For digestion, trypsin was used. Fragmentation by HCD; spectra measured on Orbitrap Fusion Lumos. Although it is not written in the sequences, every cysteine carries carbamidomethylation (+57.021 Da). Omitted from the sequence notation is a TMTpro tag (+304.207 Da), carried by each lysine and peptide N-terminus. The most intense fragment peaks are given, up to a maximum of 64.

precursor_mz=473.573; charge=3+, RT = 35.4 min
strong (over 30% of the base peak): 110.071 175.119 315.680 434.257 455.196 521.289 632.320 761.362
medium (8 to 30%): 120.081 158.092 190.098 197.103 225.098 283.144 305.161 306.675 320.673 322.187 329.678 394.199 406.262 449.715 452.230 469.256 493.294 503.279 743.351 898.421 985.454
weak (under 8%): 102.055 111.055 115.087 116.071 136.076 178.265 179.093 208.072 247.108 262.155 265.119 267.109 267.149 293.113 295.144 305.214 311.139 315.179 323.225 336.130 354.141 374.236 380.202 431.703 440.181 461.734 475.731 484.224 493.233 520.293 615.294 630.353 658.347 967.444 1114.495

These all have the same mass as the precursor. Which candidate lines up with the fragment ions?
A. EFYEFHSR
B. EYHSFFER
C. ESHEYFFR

Answer: C (ESHEYFFR).

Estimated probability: 99%
Identified fragments: 102.055 Imm-E, 110.071 Imm-H, 120.081 Imm-F, 136.076 Imm-Y, 158.092 y(1)-NH3, 175.119 y(1), 197.103 internal SH-CO, 225.098 internal SH, 265.119 internal EY-CO, 267.109 internal HE, 267.149 internal FF-CO, 283.144 internal YF-CO, 293.113 internal EY, 295.144 internal FF, 305.161 y(2)-NH3, 305.214 whole tag, 311.139 internal YF, 320.673 b(3)-H2O++, 322.187 y(2), 329.678 b(3)++, 336.130 internal SHE-H2O, 354.141 internal SHE, 394.199 b(4)++, 406.262 a(1), 434.257 b(1), 440.181 internal EYF, 449.715 y(6)++, 452.230 y(3)-NH3, 469.256 y(3), 475.731 b(5)++, 484.224 y(7)-H2O++, 493.233 y(7)++, 493.294 a(2), 503.279 b(2)-H2O, 521.289 b(2), 615.294 y(4)-NH3, 630.353 a(3), 632.320 y(4), 658.347 b(3), 743.351 y(5)-H2O, 761.362 y(5), 898.421 y(6), 967.444 y(7)-H2O, 985.454 y(7)